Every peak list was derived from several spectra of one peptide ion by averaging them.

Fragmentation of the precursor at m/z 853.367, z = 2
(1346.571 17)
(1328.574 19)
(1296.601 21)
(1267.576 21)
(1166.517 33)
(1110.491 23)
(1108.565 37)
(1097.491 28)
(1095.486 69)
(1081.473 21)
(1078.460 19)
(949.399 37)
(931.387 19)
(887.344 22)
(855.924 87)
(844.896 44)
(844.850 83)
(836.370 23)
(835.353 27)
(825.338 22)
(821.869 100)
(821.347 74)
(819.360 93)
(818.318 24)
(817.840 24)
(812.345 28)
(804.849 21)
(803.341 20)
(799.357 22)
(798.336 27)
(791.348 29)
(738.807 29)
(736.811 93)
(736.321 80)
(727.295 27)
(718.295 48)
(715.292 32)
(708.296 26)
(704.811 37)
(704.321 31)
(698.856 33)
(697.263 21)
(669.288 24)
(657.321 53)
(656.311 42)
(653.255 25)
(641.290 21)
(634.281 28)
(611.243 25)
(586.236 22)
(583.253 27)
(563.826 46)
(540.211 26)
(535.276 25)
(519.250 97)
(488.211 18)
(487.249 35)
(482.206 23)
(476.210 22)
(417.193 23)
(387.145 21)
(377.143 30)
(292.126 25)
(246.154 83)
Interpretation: AYGM[Oxidation]TAFEYHGTDAR
Confidence: high
Close rivals: none found
Modified residues: oxidation on M4
Intensity explained: 45%
Order not shown by the fragments: F7-E8, G11-D13, A14-R15
Ion assignments:
(1346.571 17) <?>
(1328.574 19) <?>
(1296.601 21) <?>
(1267.576 21) <y11>
(1166.517 33) <y10>
(1110.491 23) <?>
(1108.565 37) <?>
(1097.491 28) <?>
(1095.486 69) <y9>
(1081.473 21) <?>
(1078.460 19) <y9-NH3>
(949.399 37) <?>
(931.387 19) <y8-NH3>
(887.344 22) <b8>
(855.924 87) <?>
(844.896 44) <?>
(844.850 83) <prec-NH3++>
(836.370 23) <?>
(835.353 27) <?>
(825.338 22) <?>
(821.869 100) <?>
(821.347 74) <?>
(819.360 93) <y7>
(818.318 24) <?>
(817.840 24) <y14++>
(812.345 28) <?>
(804.849 21) <?>
(803.341 20) <?>
(799.357 22) <?>
(798.336 27) <?>
(791.348 29) <?>
(738.807 29) <?>
(736.811 93) <y13++ M+1>
(736.321 80) <y13++>
(727.295 27) <y13-H2O++>
(718.295 48) <?>
(715.292 32) <?>
(708.296 26) <?>
(704.811 37) <y13-CH4SO++ M+1>
(704.321 31) <y13-CH4SO++>
(698.856 33) <?>
(697.263 21) <?>
(669.288 24) <?>
(657.321 53) <?>
(656.311 42) <y6>
(653.255 25) <?>
(641.290 21) <?>
(634.281 28) <y11++>
(611.243 25) <b6>
(586.236 22) <?>
(583.253 27) <a6>
(563.826 46) <?>
(540.211 26) <b5>
(535.276 25) <?>
(519.250 97) <y5>
(488.211 18) <?>
(487.249 35) <?>
(482.206 23) <?>
(476.210 22) <b5-CH4SO>
(417.193 23) <?>
(387.145 21) <?>
(377.143 30) <int GM[Oxidation]TA>
(292.126 25) <b3>
(246.154 83) <y2>

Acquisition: The material is from Zea mays. Peptide fragmentation: CID.